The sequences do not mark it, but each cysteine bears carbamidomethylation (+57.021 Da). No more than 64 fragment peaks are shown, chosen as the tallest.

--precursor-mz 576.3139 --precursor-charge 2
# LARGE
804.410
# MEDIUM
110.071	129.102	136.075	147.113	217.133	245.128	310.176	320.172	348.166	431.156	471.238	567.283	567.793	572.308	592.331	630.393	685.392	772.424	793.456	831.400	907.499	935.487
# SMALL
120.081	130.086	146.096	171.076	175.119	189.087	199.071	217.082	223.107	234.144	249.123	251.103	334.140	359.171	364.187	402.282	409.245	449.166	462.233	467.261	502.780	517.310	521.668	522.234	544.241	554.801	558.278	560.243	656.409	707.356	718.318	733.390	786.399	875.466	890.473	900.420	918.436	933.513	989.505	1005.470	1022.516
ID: [Delta:H(2)C(2)]-FANYIDKVR
Est. probability: 40%
Observed mass: 1150.613 Da
Peaks accounted for:
  120.08 imm F
  136.08 imm Y
  146.10 a(1)
  175.12 y(1)
  217.13 a(2)
  245.13 b(2)
  359.17 b(3)
  402.28 y(3)
  462.23 ANYI internal
  517.31 y(4)
  522.23 b(4)
  630.39 y(5)
  793.46 y(6)
  890.47 y(7)-NH3
  907.50 y(7)

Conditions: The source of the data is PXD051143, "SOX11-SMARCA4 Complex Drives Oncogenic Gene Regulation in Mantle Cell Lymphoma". The specimen is from Homo sapiens. Protein cleavage by trypsin. Spectra were acquired by HCD fragmentation; the instrument was Orbitrap Fusion Lumos.